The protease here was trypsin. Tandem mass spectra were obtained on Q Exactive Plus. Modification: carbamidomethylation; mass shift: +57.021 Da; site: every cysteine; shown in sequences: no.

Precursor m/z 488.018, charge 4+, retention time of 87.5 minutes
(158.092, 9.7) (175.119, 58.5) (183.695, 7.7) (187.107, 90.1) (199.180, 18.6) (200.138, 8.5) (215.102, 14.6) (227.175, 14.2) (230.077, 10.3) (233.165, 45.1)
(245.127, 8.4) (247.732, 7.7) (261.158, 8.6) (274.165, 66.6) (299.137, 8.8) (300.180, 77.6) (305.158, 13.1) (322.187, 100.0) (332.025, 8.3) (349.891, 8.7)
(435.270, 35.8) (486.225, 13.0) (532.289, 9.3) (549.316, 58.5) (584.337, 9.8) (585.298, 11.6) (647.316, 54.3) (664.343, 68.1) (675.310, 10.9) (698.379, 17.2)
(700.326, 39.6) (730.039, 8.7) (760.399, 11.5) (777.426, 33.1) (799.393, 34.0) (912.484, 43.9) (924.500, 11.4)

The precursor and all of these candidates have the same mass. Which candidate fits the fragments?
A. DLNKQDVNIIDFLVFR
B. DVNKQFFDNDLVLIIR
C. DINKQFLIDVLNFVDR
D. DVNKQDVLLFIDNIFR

D: DVNKQDVLLFIDNIFR.

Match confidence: 99%
Matched peaks:
y1-NH3+ 158.092
y1+ 175.119
a2+ 187.107
internal LL-CO 199.180
b2+ 215.102
internal LL 227.175
internal DN 230.077
internal LF-CO 233.165
internal LF 261.158
y2-NH3+ 305.158
y2+ 322.187
y3+ 435.270
y4-NH3+ 532.289
y4+ 549.316
b5+ 585.298
y5-NH3+ 647.316
y5+ 664.343
b6+ 700.326
y6-NH3+ 760.399
y6+ 777.426
b7+ 799.393
b8+ 912.484
y7+ 924.500